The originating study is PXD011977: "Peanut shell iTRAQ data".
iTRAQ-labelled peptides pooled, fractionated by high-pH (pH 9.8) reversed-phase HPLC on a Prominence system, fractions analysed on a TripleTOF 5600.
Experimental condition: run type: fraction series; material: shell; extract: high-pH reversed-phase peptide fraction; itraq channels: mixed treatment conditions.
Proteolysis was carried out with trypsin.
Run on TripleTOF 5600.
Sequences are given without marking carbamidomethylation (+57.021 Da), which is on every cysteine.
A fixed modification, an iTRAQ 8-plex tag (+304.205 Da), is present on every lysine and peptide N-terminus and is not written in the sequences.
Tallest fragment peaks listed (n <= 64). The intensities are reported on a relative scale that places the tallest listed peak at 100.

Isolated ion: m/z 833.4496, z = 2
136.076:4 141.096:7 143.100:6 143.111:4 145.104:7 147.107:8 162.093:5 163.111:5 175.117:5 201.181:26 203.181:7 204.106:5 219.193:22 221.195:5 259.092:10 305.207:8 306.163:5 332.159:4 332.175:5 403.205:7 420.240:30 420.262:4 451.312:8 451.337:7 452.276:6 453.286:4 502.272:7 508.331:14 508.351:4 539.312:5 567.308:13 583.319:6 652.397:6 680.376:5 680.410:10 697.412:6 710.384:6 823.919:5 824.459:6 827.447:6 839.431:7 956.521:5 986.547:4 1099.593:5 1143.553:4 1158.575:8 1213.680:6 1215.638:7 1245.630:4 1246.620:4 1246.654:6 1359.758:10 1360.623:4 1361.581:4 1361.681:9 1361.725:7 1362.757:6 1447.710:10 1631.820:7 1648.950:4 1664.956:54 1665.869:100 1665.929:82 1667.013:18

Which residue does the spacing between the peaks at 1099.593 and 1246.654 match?
Observed 147.061, residue mass 147.068, matched to phenylalanine (F).

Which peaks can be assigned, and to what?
{"451.31": "y1", "508.33": "y2", "839.43": "y5", "1099.59": "y7", "1246.65": "y8", "420.24": "b1", "567.31": "b2", "827.45": "b4", "956.52": "b5", "1158.58": "b7", "539.31": "a2", "652.40": "a3", "824.46": "p-H2O 2+"}

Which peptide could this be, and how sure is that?
DFLFESDGK - 0.99

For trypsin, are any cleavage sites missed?
Count: 0.

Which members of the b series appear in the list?
b1, b2, b4, b5 and b7.